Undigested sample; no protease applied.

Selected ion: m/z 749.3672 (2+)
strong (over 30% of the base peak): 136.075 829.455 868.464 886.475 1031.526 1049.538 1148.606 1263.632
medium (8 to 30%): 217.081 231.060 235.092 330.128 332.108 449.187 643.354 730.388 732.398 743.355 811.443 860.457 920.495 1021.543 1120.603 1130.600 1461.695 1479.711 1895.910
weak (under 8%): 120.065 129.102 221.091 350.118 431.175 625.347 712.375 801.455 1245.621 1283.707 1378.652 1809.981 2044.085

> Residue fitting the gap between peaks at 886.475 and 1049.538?
The observed gap, 163.063, agrees with the residue mass of tyrosine (Y), 163.063.

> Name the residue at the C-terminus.
Threonine [T].

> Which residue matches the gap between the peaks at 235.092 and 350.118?
Peak-to-peak difference 115.026; matches aspartate (D), residue mass 115.027.

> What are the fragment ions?
| m/z | ion |
|---|---|
| 120.065 | y1 |
| 136.075 | Y immonium |
| 217.081 | y2-H2O |
| 221.091 | internal-GY |
| 231.060 | internal-DD |
| 235.092 | y2 |
| 330.128 | internal-VDD |
| 332.108 | y3-H2O |
| 350.118 | y3 |
| 431.175 | y4-H2O |
| 449.187 | y4 |
| 625.347 | b5-H2O |
| 643.354 | b5 |
| 712.375 | b6-H2O |
| 730.388 | b6 |
| 801.455 | a7 |
| 811.443 | b7-H2O |
| 829.455 | b7 |
| 868.464 | b8-H2O |
| 886.475 | b8 |
| 1021.543 | a9 |
| 1031.526 | b9-H2O |
| 1049.538 | b9 |
| 1130.600 | b10-H2O |
| 1148.606 | b10 |
| 1245.621 | b11-H2O |
| 1263.632 | b11 |
| 1378.652 | b12 |

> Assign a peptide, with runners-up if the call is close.
  EPRFISVGYVDDT, 99%

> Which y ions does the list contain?
y1, y2, y3 and y4.